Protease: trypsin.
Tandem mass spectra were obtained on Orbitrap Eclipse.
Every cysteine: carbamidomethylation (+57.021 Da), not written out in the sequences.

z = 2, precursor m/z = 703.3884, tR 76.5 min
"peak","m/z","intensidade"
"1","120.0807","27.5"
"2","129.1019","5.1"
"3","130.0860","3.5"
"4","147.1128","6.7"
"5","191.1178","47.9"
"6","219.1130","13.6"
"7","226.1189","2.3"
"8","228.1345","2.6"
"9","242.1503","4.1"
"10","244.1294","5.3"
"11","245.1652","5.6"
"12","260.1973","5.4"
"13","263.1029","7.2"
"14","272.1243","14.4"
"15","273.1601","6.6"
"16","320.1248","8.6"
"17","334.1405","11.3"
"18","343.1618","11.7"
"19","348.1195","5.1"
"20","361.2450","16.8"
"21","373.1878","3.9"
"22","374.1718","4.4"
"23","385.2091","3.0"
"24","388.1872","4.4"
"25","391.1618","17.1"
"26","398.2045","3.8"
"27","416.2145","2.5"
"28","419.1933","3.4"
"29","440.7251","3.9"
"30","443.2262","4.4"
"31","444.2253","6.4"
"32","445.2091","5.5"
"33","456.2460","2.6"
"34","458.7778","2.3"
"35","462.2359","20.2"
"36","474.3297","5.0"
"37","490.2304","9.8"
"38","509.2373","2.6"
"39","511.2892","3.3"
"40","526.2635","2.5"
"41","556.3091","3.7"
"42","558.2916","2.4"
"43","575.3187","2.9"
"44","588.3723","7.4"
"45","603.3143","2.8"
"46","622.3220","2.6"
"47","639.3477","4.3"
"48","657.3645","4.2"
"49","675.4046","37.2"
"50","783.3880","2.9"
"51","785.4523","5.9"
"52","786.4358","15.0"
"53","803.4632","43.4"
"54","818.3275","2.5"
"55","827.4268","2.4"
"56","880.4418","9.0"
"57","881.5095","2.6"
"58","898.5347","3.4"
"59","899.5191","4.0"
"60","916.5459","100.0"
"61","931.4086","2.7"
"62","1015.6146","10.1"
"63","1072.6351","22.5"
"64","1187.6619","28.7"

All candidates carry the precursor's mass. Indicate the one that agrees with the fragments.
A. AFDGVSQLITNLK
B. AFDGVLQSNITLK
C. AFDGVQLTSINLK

It is B, AFDGVLQSNITLK. Matched b and y ions by option: 12 for A, 17 for B and 12 for C.

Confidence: 0.99
Fragment annotation: 120.0807 immonium F; 129.1019 y1-H2O; 130.0860 y1-NH3; 147.1128 y1; 191.1178 a2; 219.1130 b2; 228.1345 internal NI; 242.1503 internal LQ; 260.1973 y2; 263.1029 internal FD; 272.1243 internal DGV; 320.1248 internal FDG; 334.1405 b3; 361.2450 y3; 385.2091 internal DGVL; 391.1618 b4; 416.2145 internal SNIT; 419.1933 internal FDGV; 443.2262 internal LQSN; 458.7778 y8++; 462.2359 a5; 474.3297 y4; 490.2304 b5; 575.3187 a6; 588.3723 y5; 603.3143 b6; 675.4046 y6; 785.4523 y7-H2O; 786.4358 y7-NH3; 803.4632 y7; 898.5347 y8-H2O; 899.5191 y8-NH3; 916.5459 y8; 1015.6146 y9; 1072.6351 y10; 1187.6619 y11
Likely interfering peptide: ISM(ox)PEEDLLNAPGETYSVK [z=3] - 445.2091 b4; 783.3880 y7; 818.3275 b7; 880.4418 y8; 931.4086 b8